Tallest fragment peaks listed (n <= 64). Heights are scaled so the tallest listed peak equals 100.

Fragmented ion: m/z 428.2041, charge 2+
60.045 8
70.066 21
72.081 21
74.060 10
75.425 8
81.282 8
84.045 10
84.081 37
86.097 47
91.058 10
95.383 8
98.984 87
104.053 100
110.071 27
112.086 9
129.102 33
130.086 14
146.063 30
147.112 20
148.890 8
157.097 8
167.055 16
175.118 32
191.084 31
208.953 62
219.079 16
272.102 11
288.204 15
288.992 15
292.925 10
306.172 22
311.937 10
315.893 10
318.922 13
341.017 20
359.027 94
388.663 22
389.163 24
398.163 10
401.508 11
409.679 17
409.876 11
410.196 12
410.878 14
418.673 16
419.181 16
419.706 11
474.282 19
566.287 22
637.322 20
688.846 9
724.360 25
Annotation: 147.112 -> y1 +K; 566.287 -> y6; 637.322 -> y7 +A; 724.360 -> y8 +S; 219.079 -> b2 +MS; 129.102 -> y1-H2O; 130.086 -> y1-NH3; 272.102 -> b3-H2O; 191.084 -> a2; 60.045 -> immonium S; 74.060 -> immonium T; 84.081 -> immonium K-NH3; 104.053 -> immonium M
Peptide: MSAGGTGFK (confident)
Chemical formula: C36H58N10O12S; Backbone bonds with an ion: 4 of 8; Organism: Bacillus atrophaeus; Observed mass: 854.394 Da

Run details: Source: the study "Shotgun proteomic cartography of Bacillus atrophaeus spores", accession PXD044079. Sampled organism(s): Bacillus atrophaeus ATCC 9372. Conditions of this sample: strain: ATCC 9372; material: spores; extract: SDS-PAGE single band, trypsin digest. Digestion was done with trypsin. Measurements were performed with Q Exactive HF as the instrument.